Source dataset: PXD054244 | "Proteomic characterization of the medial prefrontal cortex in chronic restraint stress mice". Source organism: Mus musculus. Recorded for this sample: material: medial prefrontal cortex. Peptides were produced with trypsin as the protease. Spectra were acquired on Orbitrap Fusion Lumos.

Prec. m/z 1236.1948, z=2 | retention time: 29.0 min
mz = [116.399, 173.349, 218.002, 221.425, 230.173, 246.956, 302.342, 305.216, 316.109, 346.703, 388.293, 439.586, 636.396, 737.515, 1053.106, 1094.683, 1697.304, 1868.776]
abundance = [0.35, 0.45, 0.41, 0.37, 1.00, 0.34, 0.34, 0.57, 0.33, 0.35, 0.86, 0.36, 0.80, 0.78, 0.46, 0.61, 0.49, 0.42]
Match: (tmtpro)-K(tmtpro)TGQAAGFSYTDANK(tmtpro)
Est. probability: 60%
Other candidates: something else [40%]
Identified fragments: 636.396 = y3; 737.515 = b1; 1094.683 = b5; 305.216 = cleaved tag